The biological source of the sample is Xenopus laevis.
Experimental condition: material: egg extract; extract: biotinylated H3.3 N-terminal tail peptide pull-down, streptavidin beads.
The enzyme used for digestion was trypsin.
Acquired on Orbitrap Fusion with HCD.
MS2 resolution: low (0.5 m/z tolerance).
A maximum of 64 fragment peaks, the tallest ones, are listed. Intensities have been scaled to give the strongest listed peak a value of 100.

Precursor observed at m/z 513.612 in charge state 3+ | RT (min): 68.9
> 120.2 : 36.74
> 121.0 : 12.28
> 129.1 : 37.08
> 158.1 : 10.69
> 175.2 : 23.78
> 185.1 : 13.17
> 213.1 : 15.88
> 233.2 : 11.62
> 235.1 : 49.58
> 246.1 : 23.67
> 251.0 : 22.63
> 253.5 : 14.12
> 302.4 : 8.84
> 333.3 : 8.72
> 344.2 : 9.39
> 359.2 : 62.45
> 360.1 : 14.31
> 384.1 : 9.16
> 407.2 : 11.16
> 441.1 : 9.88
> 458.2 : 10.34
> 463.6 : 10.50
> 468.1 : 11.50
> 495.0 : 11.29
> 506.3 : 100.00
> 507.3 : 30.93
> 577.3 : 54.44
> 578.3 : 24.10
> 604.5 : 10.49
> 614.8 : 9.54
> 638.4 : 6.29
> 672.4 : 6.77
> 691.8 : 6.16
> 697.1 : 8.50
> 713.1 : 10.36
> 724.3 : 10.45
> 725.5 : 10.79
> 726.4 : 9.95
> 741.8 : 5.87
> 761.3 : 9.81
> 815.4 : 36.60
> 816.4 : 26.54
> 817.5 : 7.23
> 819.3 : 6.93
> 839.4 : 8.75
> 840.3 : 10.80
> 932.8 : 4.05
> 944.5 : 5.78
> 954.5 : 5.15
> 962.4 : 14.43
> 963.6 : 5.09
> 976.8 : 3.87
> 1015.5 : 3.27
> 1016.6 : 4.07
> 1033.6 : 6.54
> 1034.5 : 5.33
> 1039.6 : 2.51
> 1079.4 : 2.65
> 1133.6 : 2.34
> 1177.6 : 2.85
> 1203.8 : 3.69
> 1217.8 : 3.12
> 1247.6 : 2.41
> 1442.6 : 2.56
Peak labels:
175.2	y1
246.1	y2
359.2	y3
506.3	y4
577.3	y5
724.3	y6
839.4	y7
458.2	b4
815.4	b7
962.4	b8
1033.6	b9
158.1	y1-NH3
697.1	y12-H2O++
441.1	b4-NH3
944.5	b8-H2O
1015.5	b9-H2O
638.4	b11-H2O++
120.2	imm(F)
360.1	y3 13C
507.3	y4 13C
578.3	y5 13C
963.6	b8 13C
1034.5	b9 13C
Proposed peptide: KISEIEDFAFLAR
Posterior probability: 99%
Cleavages seen: 8 of 12
Protein: Erlin-2-B (erlin2-b, Q6DKC0)
Taxon: Xenopus laevis
Precursor neutral mass: 1537.814 Da
Order not shown by the fragments: K1-E4, I5-E6